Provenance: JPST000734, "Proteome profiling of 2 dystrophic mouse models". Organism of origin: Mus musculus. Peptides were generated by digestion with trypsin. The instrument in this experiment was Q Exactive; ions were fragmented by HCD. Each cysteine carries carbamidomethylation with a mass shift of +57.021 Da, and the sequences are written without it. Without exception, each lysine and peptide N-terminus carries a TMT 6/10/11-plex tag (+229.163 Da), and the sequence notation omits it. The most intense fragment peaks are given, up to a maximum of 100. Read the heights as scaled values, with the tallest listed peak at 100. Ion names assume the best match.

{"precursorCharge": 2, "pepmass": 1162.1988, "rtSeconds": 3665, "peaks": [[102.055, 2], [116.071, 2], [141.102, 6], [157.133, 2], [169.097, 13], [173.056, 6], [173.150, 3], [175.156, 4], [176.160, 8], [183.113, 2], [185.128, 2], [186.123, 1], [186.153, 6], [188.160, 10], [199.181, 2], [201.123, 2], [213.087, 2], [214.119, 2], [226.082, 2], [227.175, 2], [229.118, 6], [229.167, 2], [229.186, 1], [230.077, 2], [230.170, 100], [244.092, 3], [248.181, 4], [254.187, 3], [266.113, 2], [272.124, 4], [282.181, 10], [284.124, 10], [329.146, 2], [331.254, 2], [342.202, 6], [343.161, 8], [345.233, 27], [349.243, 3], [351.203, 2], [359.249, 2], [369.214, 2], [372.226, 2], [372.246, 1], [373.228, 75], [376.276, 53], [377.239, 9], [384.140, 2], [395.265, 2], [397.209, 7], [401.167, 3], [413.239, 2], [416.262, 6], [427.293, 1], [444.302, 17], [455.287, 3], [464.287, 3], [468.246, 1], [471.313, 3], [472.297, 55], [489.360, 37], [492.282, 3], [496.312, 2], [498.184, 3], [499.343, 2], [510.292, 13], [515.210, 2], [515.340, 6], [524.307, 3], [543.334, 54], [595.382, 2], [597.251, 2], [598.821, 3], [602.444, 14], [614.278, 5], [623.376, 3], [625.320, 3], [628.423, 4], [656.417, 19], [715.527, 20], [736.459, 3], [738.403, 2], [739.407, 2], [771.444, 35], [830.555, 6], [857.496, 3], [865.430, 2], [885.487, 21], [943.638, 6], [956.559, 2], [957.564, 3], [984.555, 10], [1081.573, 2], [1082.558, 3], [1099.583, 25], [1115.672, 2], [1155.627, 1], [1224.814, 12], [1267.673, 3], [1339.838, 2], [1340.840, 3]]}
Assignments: 141.102 = internal PA-CO, 157.133 = internal AL-CO, 169.097 = internal PA, 185.128 = internal AL, 186.123 = internal NV-CO, 199.181 = internal IL-CO, 201.123 = internal LD-CO, 213.087 = internal DP, 214.119 = internal NV, 227.175 = internal IL, 229.118 = internal LD, 230.077 = internal DN, 230.170 = whole tag, 282.181 = internal PAI, 284.124 = internal DPA, 329.146 = internal DNV, 342.202 = internal ILD, 343.161 = internal LDN, 345.233 = a1+, 359.249 = y1-NH3+, 373.228 = b1+, 376.276 = y1+, 395.265 = internal PAIL, 397.209 = internal DPAI, 413.239 = internal AILD, 444.302 = a2+, 455.287 = internal ILDL, 472.297 = b2+, 489.360 = y2+, 510.292 = internal PAILD, 515.340 = a3+, 543.334 = b3+, 602.444 = y3+, 623.376 = internal PAILDL, 628.423 = a4+, 656.417 = b4+, 715.527 = y4+, 771.444 = b5+, 830.555 = y5+, 857.496 = a6+, 885.487 = b6+, 943.638 = y6+, 956.559 = a7+, 984.555 = b7+, 1081.573 = b8-H2O+, 1082.558 = b8-NH3+, 1099.583 = b8+, 1224.814 = y9+, 1267.673 = b10+, 1339.838 = y10+, 1340.840 = y10+ M+1
Sequences that fit:
#1 E[Methyl]VALDNVDPAILDLIIK (prob. 0.90)
Precursor error: +0.6 ppm
Matched intensity: 83%
Bonds covered: 15 of 16